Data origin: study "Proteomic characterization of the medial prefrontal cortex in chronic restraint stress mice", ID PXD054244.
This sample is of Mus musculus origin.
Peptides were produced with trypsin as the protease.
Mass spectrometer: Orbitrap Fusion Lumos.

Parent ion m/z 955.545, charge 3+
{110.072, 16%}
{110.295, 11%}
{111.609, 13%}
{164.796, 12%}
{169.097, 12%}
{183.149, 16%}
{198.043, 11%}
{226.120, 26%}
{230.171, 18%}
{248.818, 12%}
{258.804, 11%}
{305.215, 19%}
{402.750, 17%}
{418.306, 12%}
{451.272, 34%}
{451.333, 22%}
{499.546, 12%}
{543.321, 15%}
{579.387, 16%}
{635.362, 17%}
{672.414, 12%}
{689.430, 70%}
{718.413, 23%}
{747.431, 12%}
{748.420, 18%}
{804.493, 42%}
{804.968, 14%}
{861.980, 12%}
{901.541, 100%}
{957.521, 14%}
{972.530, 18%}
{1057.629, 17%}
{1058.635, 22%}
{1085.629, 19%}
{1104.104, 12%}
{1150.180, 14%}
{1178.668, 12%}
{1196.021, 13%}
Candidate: (tmtpro)-RLDPDAIPSPQLNELPPQQK(tmtpro) - strong
PTMs: a TMTpro tag on the N-terminus and a TMTpro tag on K20 | Intensity explained: 56% | Bonds covered: 7 of 19 | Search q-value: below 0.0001 | Source protein: MKIAA0079 protein (Sec24c, Q80U83) | Position in protein: 231-250 | Taxon: Mus musculus | Order taken from the database: R1-D3, P4-A6, P8-S9, P10-L15, P17-Q18, Q19-K20
Explained peaks: 901.541 -> y5, 689.430 -> b3, 804.493 -> y4, 451.272 -> y5^2+, 226.120 -> internal PQ, 1058.635 -> a7 isotope, 305.215 -> whole tag, 1085.629 -> b7, 972.530 -> b6, 1057.629 -> a7, 402.750 -> y4^2+, 635.362 -> b9^2+, 579.387 -> y2, 543.321 -> b7^2+